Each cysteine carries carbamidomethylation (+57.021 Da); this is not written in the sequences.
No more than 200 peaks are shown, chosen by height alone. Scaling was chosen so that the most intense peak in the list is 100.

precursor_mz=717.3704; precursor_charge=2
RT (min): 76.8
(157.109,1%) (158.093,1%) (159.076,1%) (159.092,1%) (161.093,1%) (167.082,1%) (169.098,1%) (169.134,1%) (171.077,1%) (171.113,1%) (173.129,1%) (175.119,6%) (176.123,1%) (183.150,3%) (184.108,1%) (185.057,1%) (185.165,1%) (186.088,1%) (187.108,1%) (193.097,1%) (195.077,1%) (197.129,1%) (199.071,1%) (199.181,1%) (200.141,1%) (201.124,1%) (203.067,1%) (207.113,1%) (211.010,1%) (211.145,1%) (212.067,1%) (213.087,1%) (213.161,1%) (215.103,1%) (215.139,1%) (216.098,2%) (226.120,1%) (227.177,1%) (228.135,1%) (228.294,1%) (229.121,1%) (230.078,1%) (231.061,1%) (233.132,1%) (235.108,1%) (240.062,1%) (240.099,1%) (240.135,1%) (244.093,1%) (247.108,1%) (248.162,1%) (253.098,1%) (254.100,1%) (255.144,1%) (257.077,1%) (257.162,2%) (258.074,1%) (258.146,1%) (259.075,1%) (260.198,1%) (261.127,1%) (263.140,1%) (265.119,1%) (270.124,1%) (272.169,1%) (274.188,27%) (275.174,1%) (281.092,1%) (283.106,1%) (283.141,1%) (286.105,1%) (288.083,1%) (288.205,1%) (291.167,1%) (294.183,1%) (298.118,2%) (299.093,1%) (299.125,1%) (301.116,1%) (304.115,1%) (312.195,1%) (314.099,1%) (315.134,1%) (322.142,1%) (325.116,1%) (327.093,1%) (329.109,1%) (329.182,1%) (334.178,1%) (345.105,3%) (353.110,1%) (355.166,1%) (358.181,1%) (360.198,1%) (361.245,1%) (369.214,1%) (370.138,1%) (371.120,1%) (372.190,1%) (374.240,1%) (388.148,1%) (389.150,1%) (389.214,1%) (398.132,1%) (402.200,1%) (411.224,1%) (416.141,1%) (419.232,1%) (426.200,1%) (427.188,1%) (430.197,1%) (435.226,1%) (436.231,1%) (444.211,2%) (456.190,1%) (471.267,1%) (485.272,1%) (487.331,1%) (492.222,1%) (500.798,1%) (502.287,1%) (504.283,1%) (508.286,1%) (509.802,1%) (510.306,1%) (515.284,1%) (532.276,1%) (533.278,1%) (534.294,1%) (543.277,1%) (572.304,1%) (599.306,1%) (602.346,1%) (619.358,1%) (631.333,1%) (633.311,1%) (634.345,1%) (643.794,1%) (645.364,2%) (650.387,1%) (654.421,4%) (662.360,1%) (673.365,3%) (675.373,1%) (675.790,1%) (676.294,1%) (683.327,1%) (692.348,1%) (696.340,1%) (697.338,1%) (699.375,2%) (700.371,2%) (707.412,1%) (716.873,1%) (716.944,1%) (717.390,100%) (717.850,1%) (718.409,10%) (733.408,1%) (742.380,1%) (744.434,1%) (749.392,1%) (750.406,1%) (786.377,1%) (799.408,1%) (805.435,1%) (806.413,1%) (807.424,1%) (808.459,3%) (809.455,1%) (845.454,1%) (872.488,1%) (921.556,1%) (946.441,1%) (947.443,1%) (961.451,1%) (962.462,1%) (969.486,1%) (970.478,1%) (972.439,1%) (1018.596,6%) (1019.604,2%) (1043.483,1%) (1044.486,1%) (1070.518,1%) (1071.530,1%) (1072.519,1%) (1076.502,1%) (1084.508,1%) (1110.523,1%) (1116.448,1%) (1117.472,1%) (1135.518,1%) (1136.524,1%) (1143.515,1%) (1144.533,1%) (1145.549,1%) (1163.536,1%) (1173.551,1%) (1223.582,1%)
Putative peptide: DDGGAPITGYIVQK (prob. 99%)
Modifications: none
Mass error: +4.5 ppm
Source protein: Hemolin (A0A8R2M820)
Organism: Bombyx mori
Measured neutral mass: 1432.726 Da
Order not fixed by the main ion series: P6-I7, Q13-K14
Interpreted peaks:
mz,ion
1018.596,y9
808.459,y7
345.105,b4
1019.604,y9 iso1
257.162,y2-H2O
707.412,y6
327.093,b4-H2O
809.455,y7 iso1
231.061,b2
374.240,y3
416.141,b5
509.802,y9^2
288.083,b3
487.331,y4
258.146,y2-NH3
388.148,a5
510.306,y9^2 iso1
203.067,a2
275.174,y2
398.132,b5-H2O
500.798,y9-H2O^2
602.346,y12^2
650.387,y5
389.150,a5 iso1

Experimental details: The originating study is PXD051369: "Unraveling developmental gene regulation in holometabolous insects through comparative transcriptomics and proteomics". The specimen is from Bombyx mori. Protein digestion was performed with trypsin. MS2 spectra: HCD, acquired on Orbitrap Exploris 480.